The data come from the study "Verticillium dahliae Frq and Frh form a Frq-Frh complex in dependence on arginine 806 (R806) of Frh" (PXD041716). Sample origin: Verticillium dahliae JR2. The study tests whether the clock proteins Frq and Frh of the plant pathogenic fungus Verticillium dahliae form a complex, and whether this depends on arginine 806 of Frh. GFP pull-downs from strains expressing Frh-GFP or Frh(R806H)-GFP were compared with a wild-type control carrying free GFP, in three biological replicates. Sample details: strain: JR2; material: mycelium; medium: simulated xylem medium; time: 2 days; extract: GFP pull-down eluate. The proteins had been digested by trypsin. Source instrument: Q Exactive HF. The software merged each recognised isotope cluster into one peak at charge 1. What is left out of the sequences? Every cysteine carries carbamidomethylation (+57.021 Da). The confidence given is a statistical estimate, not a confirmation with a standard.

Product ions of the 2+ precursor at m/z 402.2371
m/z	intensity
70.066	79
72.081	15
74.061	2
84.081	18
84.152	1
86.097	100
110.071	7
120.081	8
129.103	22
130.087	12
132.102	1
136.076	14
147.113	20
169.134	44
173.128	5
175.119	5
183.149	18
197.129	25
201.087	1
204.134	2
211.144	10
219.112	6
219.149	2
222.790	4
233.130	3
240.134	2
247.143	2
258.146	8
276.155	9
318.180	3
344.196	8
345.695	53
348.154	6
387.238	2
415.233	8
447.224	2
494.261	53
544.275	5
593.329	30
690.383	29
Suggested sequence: LPVFAEK
Confidence in the match: firm, 99%
Runners-up: none
Modifications: none; Molecular formula: C39H62N8O10; Monoisotopic mass: 802.4589 Da; Explained intensity: 92%; Backbone bonds with an ion: 5 of 6; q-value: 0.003; Neutral mass: 802.460 Da; Residues whose order the peaks leave open: F4-A5
Fragment assignments: y(1) (147.113); y(2) (276.155); y(4) (494.261); y(5) (593.329); y(6) (690.383); y(6) 2+ (345.695); b(2) (211.144); y(1)-H2O (129.103); y(1)-NH3 (130.087); y(2)-H2O (258.146); a(2) (183.149); int PV-CO (169.134); int PV (197.129); int AE (201.087); int FA (219.112); int VF-CO (219.149); int VF (247.143); int VFA (318.180); int PVF (344.196); int FAE (348.154); int PVFA (415.233); int VFAE (447.224); int PVFAE (544.275); imm P (70.066); imm V (72.081); imm K-NH3 (84.081); imm L/I (86.097); imm F (120.081)